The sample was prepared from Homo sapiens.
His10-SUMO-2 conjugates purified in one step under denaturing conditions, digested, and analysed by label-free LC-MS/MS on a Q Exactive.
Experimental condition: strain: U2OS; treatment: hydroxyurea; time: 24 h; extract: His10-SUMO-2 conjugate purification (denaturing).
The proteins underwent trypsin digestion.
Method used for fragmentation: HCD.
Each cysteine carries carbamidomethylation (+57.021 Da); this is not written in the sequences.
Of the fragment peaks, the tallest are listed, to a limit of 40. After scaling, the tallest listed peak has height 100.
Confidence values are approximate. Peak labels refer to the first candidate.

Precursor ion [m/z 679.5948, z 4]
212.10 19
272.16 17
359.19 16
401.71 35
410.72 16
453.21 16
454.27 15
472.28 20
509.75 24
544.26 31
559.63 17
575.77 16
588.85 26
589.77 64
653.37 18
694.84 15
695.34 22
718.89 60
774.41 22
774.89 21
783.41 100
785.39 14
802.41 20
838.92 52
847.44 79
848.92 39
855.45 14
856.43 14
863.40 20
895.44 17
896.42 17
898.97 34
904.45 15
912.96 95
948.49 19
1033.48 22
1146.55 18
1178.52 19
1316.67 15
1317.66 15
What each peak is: y_9++ = 588.85; y_10++ +E = 653.37; y_11++ +M = 718.89; y_12++ +E = 783.41; y_13++ +Q = 847.44; y_14++ +M = 912.96; y_15++ +A = 948.49; b_2 +(+42.01)-TK = 272.16; b_3 +S = 359.19; b_4 +I = 472.28; b_7++ +FNS = 410.72; y_12-H2O++ = 774.41; y_12-NH3++ = 774.89; y_13-NH3++ = 838.92; y_14-NH3++ = 904.45; b_4-H2O = 454.27; b_7-H2O = 802.41; b_7-H2O++ = 401.71
What it could be:
1. (+42.01)-TKSIFNSAMQEMEVYVENIRRK - 0.90
Monoisotopic mass: 2714.3520 Da
Error: -0.7 ppm
Explained intensity: 57%
Bond coverage: 10 of 21
From protein: MYND-type zinc finger-containing chromatin reader ZMYND8 (ZMYND8, Q9ULU4)
Protein positions: 335-356
Protein's organism: Homo sapiens
Observed mass: 2714.350 Da
Stretches of unproven order: T1-K2, F5-S7, V14-K22